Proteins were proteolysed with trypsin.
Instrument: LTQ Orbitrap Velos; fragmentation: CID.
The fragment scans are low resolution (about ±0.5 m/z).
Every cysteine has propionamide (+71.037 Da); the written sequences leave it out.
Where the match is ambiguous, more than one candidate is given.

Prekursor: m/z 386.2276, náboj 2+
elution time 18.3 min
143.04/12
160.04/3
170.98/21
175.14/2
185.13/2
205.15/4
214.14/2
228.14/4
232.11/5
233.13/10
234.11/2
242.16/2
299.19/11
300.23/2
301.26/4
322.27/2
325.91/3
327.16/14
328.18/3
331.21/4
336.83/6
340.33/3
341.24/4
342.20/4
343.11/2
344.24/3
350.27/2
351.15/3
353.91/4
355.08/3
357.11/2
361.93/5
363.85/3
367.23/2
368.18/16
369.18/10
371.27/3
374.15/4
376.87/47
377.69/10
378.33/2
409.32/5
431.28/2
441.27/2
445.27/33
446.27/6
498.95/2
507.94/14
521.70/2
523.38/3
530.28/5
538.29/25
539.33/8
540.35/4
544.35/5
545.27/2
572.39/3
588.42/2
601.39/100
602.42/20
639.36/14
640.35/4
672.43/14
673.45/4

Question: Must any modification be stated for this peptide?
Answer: Modifications to report: none.

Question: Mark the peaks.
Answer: 601.39 (y6), 376.87 (prec-H2O(2+)), 445.27 (y4), 170.98 (b2), 602.42 (y6 iso1), 672.43 (y7), 327.16 (b4), 143.04 (a2), 299.19 (a4), 446.27 (y4 iso1), 232.11 (y2), 544.35 (y5), 331.21 (y3), 540.35 (b6), 673.45 (y7 iso1), 228.14 (b3), 523.38 (b6-NH3), 175.14 (y1), 441.27 (b5), 214.14 (y2-H2O)

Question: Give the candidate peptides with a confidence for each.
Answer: VAGVNVGR (99%)

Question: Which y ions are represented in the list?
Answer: y1, y2, y3, y4, y5, y6 and y7.